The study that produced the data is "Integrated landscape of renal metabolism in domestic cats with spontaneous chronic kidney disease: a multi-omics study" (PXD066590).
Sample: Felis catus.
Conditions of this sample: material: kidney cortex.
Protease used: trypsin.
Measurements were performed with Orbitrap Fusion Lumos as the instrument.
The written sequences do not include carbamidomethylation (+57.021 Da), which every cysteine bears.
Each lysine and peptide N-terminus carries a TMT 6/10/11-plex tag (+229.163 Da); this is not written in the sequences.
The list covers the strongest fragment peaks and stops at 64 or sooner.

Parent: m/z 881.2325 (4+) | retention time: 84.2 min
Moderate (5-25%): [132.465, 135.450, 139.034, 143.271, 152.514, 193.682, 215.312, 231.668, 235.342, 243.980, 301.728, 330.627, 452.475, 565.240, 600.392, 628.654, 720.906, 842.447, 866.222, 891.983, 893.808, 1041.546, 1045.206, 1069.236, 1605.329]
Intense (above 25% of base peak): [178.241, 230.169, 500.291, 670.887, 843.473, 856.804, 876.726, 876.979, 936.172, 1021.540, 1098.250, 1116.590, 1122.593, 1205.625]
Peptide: SGLLAGDRLVEVNGENVEKETHQQVVSR
Probability correct: 90%
PTMs: only the fixed ones
Error: +0.2 ppm
Explained intensity: 53%
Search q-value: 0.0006
Protein: Na(+)/H(+) exchange regulatory cofactor NHE-RF (SLC9A3R1, A0ABI8AF27)
Order taken from the database: G2-L4, A5-D7, V10-E11, V12-E15, N16-E18, K19-E20, T21-H22, V25-S27
Fragment assignments: p-H2O++++ (876.726), tag ion (230.169), p-NH3++++ (876.979), b22+++ (936.172), b11++ (670.887), b8++ (500.291), b24+++ (1021.540), b7 (843.473), b20+++ (856.804), b27+++ (1116.590), y19++ (1205.625), y13++ (891.983), b4 (600.392), y10++ (720.906), y21+++ (893.808), b18++ (1041.546), y27+++ (1069.236)